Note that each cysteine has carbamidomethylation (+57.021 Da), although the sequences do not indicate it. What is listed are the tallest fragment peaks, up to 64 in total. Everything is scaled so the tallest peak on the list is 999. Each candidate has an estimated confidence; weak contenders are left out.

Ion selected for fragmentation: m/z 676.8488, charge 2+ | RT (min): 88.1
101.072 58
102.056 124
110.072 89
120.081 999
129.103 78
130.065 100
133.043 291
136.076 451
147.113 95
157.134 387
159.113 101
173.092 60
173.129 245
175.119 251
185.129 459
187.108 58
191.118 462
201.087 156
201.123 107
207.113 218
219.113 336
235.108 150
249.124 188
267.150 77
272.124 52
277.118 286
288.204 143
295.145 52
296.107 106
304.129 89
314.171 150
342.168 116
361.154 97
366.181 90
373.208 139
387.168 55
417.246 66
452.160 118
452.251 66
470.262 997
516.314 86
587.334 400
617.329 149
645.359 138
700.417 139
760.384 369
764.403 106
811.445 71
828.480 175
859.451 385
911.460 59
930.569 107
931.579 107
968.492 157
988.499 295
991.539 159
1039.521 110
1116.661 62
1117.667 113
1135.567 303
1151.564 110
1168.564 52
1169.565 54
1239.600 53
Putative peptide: LAEAGFFFPPEK - 0.99
Modifications: none
Elemental formula: C67H93N13O17
Theoretical neutral mass: 1351.6812 Da
Precursor mass error: +1.3 ppm
Cleavages seen: 10 of 11
Species: Paracoccus denitrificans
Measured neutral mass: 1351.683 Da
Residues whose order the peaks leave open: P10-E11
Fragment annotation: immonium E = 102.056 | immonium F = 120.081 | y1-18 = 129.103 | y1 = 147.113 | a2 = 157.134 | b2 = 185.129 | int. AEA = 272.124 | b3 = 314.171 | y3 = 373.208 | y4-18 = 452.251 | y4 = 470.262 | y5 = 617.329 | y6 = 764.403 | y7 = 911.460 | y8 = 968.492 | y9 = 1039.521 | y10 = 1168.564 | y10 iso1 = 1169.565 | y11 = 1239.600
Probably co-isolated: AFFEVDEVELR/2 at m/z 677.34, with y1 = 175.119 | b2 = 219.113 | y2 = 288.204 | b3 = 366.181 | y3 = 417.246 | y4 = 516.314 | y5 = 645.359 | y6 = 760.384 | y7 = 859.451 | y8 = 988.499 | y9 = 1135.567

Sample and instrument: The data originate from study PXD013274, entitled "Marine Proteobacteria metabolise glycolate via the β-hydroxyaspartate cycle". The sample analysed here came from Paracoccus denitrificans PD1222. Mid-exponential cells in minimal medium with succinate or glycolate; SDS lysis with heat and sonication, TCEP reduction, iodoacetamide alkylation, SP3 cleanup, trypsin digestion, C18 desalting; LC-MS/MS on Q Exactive. The sample: strain: PD1222; material: cells; time: mid-exponential phase; extract: SDS lysate, tryptic peptides (SP3). Digested with trypsin. Instrument for these spectra: Q Exactive.